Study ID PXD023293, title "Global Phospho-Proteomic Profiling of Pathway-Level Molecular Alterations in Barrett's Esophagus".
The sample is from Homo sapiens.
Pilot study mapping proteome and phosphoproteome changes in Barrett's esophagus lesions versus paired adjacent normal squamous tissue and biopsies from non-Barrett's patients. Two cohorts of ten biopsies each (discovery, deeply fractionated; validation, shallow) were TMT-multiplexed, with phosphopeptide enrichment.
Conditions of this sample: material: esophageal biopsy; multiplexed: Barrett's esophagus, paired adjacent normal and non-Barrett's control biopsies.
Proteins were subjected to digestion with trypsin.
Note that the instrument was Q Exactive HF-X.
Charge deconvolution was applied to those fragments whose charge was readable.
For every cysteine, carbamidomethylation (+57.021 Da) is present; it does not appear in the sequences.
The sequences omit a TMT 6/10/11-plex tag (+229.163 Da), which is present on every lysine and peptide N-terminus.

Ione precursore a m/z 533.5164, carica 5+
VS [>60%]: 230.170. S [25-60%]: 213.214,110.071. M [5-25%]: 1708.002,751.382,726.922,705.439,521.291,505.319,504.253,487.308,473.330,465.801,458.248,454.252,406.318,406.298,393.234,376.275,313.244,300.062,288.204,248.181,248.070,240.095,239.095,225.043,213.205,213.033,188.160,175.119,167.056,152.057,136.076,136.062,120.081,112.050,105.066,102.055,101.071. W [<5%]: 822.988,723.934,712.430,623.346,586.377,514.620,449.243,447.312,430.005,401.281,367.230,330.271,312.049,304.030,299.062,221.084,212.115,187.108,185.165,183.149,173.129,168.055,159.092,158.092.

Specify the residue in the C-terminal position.
Lysine, K.

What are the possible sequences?
#1 YQTEHKNKLESLEK [near certain, 99%]

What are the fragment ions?
cleaved tag = 230.170, immonium H = 110.071, y1 = 376.275, immonium Y = 136.076, b4 = 751.382, y2 = 505.319, immonium E = 102.055, immonium Q = 101.071, b2 = 521.291, b1 = 393.234, y2-H2O = 487.308, y4 = 705.439

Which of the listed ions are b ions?
b1, b2 and b4.

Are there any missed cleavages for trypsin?
Yes, 2; the enzyme did not cut after K6 and K8.